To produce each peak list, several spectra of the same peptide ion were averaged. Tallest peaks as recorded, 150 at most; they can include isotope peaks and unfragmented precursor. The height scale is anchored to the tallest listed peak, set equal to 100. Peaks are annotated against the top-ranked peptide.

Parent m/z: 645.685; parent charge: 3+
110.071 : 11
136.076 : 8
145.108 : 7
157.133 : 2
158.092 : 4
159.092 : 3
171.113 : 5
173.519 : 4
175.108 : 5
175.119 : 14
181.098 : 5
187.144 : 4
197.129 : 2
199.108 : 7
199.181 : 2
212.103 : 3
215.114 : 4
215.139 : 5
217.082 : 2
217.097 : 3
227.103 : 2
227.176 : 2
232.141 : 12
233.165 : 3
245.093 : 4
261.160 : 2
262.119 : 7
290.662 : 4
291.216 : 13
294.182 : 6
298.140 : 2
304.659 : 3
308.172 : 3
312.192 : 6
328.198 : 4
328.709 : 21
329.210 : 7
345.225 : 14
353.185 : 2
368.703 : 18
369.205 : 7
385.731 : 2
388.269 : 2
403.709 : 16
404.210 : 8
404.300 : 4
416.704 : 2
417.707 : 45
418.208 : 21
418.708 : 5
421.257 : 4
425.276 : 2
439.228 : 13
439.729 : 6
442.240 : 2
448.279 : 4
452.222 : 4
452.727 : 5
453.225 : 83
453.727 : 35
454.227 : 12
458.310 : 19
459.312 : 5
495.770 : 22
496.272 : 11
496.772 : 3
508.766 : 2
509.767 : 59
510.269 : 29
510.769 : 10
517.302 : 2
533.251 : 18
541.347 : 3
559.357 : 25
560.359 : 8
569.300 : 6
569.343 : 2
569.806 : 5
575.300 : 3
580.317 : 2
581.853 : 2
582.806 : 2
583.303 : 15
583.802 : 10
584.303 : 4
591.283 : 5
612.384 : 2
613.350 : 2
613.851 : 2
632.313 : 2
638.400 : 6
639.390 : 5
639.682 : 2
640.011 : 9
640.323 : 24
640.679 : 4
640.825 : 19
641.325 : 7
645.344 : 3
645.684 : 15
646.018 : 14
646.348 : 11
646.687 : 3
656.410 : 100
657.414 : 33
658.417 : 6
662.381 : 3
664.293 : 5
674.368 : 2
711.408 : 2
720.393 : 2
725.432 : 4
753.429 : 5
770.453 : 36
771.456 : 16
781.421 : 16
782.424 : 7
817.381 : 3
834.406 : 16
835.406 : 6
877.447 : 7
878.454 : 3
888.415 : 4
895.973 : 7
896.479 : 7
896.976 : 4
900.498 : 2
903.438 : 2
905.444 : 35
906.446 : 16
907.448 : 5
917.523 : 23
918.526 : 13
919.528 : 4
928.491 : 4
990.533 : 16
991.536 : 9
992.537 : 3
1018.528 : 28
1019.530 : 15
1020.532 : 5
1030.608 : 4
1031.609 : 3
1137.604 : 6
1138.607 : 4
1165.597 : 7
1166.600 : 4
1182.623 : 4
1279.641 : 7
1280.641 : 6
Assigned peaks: 175.119 -> y1 +R, 232.141 -> y2 +G, 345.225 -> y3 +I, 458.310 -> y4 +L, 559.357 -> y5 +T, 656.410 -> y6 +P, 328.709 -> y6 2+, 770.453 -> y7 +N, 385.731 -> y7 2+, 917.523 -> y8 +F, 1030.608 -> y9 +L, 448.279 -> b2 +[iTRAQ4plex]-FR, 304.659 -> b3 2+ +C[Carbamidomethyl], 353.185 -> b4 2+ +P, 834.406 -> b5 +E, 417.707 -> b5 2+, 905.444 -> b6 +A, 453.225 -> b6 2+, 1018.528 -> b7 +L, 509.767 -> b7 2+, 1165.597 -> b8 +F, 583.303 -> b8 2+, 1279.641 -> b9 +N, 640.323 -> b9 2+, 158.092 -> y1-NH3, 215.114 -> y2-NH3, 328.198 -> y3-NH3, 541.347 -> y5-H2O, 638.400 -> y6-H2O, 753.429 -> y7-NH3, 900.498 -> y8-NH3, 591.283 -> b3-NH3, 817.381 -> b5-NH3, 888.415 -> b6-NH3, 580.317 -> a3, 877.447 -> a6, 990.533 -> a7, 1137.604 -> a8, 639.682 -> p-H2O 3+, 640.011 -> p-NH3 3+, 645.684 -> p 3+, 171.113 -> internal IG, 181.098 -> internal PT-H2O, 187.144 -> internal TL-CO, 197.129 -> internal TL-H2O, 199.108 -> internal PT, 199.181 -> internal LI-CO, 212.103 -> internal NP, 215.139 -> internal TL, 227.103 -> internal PE, 227.176 -> internal LI, 233.165 -> internal LF-CO, 261.160 -> internal LF, 262.119 -> internal FN, 294.182 -> internal PTL-H2O, 298.140 -> internal PEA, 312.192 -> internal PTL, 425.276 -> internal PTLI, 145.108 -> intact tag, 329.210 -> y6 2+ iso1, 418.208 -> b5 2+ iso1, 418.708 -> b5 2+ iso2, 453.727 -> b6 2+ iso1, 454.227 -> b6 2+ iso2, 459.312 -> y4 iso1, 510.269 -> b7 2+ iso1, 510.769 -> b7 2+ iso2, 560.359 -> y5 iso1, 583.802 -> b8 2+ iso1, 584.303 -> b8 2+ iso2, 640.825 -> b9 2+ iso1, 641.325 -> b9 2+ iso2, 646.018 -> p 3+ iso1, 646.348 -> p 3+ iso2, 646.687 -> p 3+ iso3, 657.414 -> y6 iso1, 658.417 -> y6 iso2, 771.456 -> y7 iso1, 835.406 -> b5 iso1, 878.454 -> a6 iso1, 906.446 -> b6 iso1, 907.448 -> b6 iso2, 918.526 -> y8 iso1, 919.528 -> y8 iso2, 991.536 -> a7 iso1, 992.537 -> a7 iso2, 1019.530 -> b7 iso1, 1020.532 -> b7 iso2, 1031.609 -> y9 iso1, 1138.607 -> a8 iso1, 1166.600 -> b8 iso1, 1280.641 -> b9 iso1
Interpretation: [iTRAQ4plex]-FRC[Carbamidomethyl]PEALFNPTLIGR
P(correct): 0.99
Mods: an iTRAQ 4-plex tag on the N-terminus and carbamidomethylation on C3; Explained intensity: 78%; Bonds covered: 13 of 14; Protein match: Actin-2 (ACT2, Q8ILW9); Residues: 256-270; Order taken from the database: F1-R2

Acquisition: The sample under study is from Plasmodium falciparum. Fragmentation mode: HCD.